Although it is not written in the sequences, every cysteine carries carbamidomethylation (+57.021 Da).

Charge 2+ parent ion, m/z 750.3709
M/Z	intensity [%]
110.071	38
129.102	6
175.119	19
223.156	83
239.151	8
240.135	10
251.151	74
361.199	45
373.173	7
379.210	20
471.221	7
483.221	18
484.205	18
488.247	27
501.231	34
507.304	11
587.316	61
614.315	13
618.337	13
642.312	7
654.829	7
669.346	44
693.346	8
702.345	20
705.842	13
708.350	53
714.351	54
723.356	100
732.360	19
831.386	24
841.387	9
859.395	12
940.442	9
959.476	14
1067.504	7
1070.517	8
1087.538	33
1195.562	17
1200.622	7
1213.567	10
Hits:
- HIQK[Hex]EDVPSER (85%)
PTMs: a hexose on K4
Molecular formula: C62H102N18O25
Mass error: +0.6 ppm
Bond coverage: 7 of 10
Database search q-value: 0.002
Protein's organism: Bos taurus
Measured neutral mass: 1498.727 Da
Stretches of unproven order: H1-I2, P8-E10
Peak annotations:
a2	223.16
b2	251.15
y5	587.32
b3-H2O	361.20
imm(H)	110.07
y4	488.25
y7	831.39
y6	702.35
b3	379.21
y1	175.12
y4-NH3	471.22

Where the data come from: The sample was obtained from Homo sapiens. Recorded for this sample: material: ancient tooth. The digesting enzyme was trypsin. The mass spectrometer used for acquisition was Orbitrap Exploris 480.